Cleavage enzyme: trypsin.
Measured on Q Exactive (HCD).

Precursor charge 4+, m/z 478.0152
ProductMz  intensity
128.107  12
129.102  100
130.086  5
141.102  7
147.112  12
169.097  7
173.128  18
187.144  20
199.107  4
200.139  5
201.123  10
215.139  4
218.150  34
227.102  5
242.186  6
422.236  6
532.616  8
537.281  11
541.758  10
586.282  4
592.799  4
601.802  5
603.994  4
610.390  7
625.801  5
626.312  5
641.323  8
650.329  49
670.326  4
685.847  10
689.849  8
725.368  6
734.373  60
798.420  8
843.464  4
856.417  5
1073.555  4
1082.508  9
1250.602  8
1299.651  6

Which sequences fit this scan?
VTIKPAPETEKRPQ[Deamidated]DAK [95%]

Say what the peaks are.
y1-H2O 129.102
y1-NH3 130.086
internal-PA-CO 141.102
y1 147.112
internal-PA 169.097
a2 173.128
internal-TI-CO 187.144
internal-PE-CO 199.107
y2-H2O 200.139
b2 201.123
internal-TI 215.139
y2 218.150
internal-PE 227.102
internal-IK 242.186
y7++ 422.236
y14+++ 532.616
y9++ 537.281
y10-H2O++ 592.799
y10++ 601.802
y16+++ 603.994
b6 610.390
y11-H2O++ 641.323
y11++ 650.329
y12++ 685.847
y13-H2O++ 725.368
y13++ 734.373
y14++ 798.420
y7 843.464
y9 1073.555
y11 1299.651

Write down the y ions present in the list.
y1, y2, y7, y9, y10, y11, y12, y13, y14 and y16.

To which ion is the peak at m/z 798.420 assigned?
Peak m/z 798.420 -> y14++: the last 14 residues (KPAPETEKRPQDAK), charge 2+.

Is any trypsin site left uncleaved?
1, located after K11.